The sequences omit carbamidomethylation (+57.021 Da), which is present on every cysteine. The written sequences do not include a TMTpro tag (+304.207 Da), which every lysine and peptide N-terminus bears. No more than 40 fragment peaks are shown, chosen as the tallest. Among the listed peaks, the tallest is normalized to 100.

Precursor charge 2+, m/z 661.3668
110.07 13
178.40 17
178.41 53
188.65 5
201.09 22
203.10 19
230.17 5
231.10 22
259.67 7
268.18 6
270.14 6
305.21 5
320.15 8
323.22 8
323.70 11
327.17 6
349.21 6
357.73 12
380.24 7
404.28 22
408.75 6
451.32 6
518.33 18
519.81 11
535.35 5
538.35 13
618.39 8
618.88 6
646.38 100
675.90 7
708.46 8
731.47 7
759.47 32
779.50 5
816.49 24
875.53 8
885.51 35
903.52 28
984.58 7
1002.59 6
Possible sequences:
  VNQIGSVTEA 99%
Monoisotopic mass: 1320.7210 Da
Precursor mass error: -1.5 ppm
Intensity explained: 62%
Cleavages seen: 7 of 9
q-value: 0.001
Source protein: Gamma-enolase (ENO2, P09104)
Protein positions: 344-353
Measured neutral mass: 1320.719 Da
Cleavage: one end was not made by the enzyme
Order not shown by the fragments: T8-A10
What each peak is:
110.07 13 ?
178.40 17 ?
178.41 53 ?
188.65 5 ?
201.09 22 y2-H2O
203.10 19 int(TE-CO)
230.17 5 ?
231.10 22 int(TE)
259.67 7 ?
268.18 6 ?
270.14 6 ?
305.21 5 whole tag
320.15 8 y3
323.22 8 ?
323.70 11 ?
327.17 6 ?
349.21 6 ?
357.73 12 ?
380.24 7 ?
404.28 22 b1
408.75 6 ?
451.32 6 ?
518.33 18 b2
519.81 11 ?
535.35 5 ?
538.35 13 ?
618.39 8 a3
618.88 6 ?
646.38 100 b3
675.90 7 ?
708.46 8 ?
731.47 7 a4
759.47 32 b4
779.50 5 ?
816.49 24 b5
875.53 8 a6
885.51 35 b6-H2O
903.52 28 b6
984.58 7 b7-H2O
1002.59 6 b7

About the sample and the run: Derived from Homo sapiens. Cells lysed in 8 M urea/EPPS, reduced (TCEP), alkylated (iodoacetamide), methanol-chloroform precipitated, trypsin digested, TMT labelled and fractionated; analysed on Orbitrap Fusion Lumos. enzyme=trypsin. Tandem mass spectra were obtained on Orbitrap Fusion Lumos by means of HCD fragmentation.